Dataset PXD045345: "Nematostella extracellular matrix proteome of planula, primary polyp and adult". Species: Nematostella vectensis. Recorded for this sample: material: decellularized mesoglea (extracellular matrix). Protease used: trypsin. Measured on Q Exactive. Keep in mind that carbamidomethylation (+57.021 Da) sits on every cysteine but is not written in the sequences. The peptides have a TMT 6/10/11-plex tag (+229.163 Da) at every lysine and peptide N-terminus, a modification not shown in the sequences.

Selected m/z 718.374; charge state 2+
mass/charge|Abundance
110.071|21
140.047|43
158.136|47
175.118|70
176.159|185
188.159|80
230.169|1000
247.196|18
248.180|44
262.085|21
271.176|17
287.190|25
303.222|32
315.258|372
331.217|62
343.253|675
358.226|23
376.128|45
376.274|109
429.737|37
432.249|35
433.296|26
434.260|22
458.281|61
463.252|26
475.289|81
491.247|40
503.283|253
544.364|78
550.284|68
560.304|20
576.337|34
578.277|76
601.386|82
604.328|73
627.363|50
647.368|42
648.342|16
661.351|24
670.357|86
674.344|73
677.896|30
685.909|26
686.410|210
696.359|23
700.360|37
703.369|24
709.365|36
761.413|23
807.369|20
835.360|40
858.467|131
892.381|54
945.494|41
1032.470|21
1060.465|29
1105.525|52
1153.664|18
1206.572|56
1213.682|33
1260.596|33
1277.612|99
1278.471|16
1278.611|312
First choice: TCSPCGPAK
P(correct): 99%
Mods: only the fixed ones
Molecular formula: C54[13C]8H104N14[15N]2O18S2
Theoretical neutral mass: 1434.7365 Da
Matched intensity: 37%
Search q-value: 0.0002
Observed mass: 1434.733 Da
Order taken from the database: P7-A8
Peak annotations: whole tag 230.169, a1+ 303.222, b1+ 331.217, y1+ 376.274, y6++ 429.737, a2+ 463.252, b2+ 491.247, y3+ 544.364, a3+ 550.284, b3+ 578.277, y4+ 601.386, precursor-H2O++ 709.365, y5+ 761.413, a5+ 807.369, b5+ 835.360, y6+ 858.467, b6+ 892.381, y7+ 945.494, a8+ 1032.470, b8+ 1060.465, y8+ 1105.525